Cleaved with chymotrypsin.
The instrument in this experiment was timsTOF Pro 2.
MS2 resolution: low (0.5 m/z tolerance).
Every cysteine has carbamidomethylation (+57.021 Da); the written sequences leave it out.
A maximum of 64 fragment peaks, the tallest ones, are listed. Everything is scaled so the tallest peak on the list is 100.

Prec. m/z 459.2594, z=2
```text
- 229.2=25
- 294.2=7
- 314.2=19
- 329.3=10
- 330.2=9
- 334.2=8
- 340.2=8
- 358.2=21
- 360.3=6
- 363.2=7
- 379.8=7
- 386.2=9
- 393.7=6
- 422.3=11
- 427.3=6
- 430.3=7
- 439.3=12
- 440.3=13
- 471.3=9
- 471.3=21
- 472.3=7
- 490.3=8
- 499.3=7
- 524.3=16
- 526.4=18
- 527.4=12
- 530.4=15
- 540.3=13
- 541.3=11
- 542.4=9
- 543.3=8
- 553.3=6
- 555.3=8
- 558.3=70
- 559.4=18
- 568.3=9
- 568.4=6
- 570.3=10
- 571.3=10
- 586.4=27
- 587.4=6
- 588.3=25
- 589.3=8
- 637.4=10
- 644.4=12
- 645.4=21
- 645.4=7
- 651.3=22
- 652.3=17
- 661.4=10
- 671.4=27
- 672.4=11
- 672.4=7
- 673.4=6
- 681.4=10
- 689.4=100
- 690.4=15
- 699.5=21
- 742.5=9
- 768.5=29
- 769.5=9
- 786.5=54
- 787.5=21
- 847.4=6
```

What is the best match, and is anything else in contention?
MSLKQTPL [99%]

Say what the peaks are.
- 689.4: b6
- 786.5: y7
- 768.5: b7-H2O or y7-H2O
- 586.4: y5
- 671.4: b6-H2O
- 229.2: y2
- 588.3: b5
- 699.5: y6
- 787.5: y7 isotope
- 314.2: b3-H2O
- 690.4: b6 isotope
- 440.3: y4-H2O
- 571.3: b5-NH3
- 661.4: a6
- 570.3: b5-H2O
- 681.4: y6-H2O
- 330.2: y3
- 568.3: y5-H2O
- 589.3: b5 isotope
- 587.4: y5 isotope

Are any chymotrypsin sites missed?
The number of missed sites is 1: after L3.